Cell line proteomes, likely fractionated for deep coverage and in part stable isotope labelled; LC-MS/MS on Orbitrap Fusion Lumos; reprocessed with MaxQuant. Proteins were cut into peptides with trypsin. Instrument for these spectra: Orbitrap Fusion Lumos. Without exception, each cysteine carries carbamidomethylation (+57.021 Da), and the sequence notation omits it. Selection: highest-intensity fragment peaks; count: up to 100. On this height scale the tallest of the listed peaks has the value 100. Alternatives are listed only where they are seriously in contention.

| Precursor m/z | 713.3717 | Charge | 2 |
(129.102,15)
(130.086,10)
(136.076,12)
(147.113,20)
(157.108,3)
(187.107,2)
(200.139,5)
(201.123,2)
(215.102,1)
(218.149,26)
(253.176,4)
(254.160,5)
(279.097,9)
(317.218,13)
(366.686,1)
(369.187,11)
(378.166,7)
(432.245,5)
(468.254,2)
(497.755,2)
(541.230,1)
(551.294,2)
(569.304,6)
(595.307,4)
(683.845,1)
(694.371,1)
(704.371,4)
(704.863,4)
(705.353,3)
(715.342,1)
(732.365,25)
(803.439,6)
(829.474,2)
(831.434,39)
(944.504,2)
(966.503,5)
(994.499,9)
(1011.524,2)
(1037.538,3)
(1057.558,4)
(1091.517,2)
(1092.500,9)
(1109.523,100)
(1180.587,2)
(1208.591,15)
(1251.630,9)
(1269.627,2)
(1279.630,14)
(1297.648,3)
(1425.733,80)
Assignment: RPDVTYVYDVAK
Match confidence: high
Modifications: none
Molecular formula: C65H100N16O20
Theoretical neutral mass: 1424.7300 Da
Mass error: -0.8 ppm
Bonds covered: 11 of 11
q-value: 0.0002
Order not shown by the fragments: none
Assignments:
1109.52  b9
1425.73  precursor
831.43  b7
218.15  y2
732.37  b6
147.11  y1
1208.59  b10
129.10  y1-H2O
1279.63  b11
317.22  y3
136.08  Imm-Y
369.19  b3
130.09  y1-NH3
279.10  internal YD
1251.63  y11-H2O
994.50  b8
1092.50  b9-NH3
378.17  internal VYD
569.30  b5
803.44  a7
432.25  y4
254.16  b2
966.50  a8
200.14  y2-H2O
704.37  precursor-H2O(2+)
595.31  y5
704.86  precursor-NH3(2+)
1057.56  y9
468.25  b4
497.76  b8(2+)
551.29  b5-H2O
201.12  y2-NH3
187.11  internal DV-CO
1269.63  y11
1091.52  b9-H2O
366.69  b6(2+)
215.10  internal DV
694.37  y6
715.34  b6-NH3
541.23  internal YVYD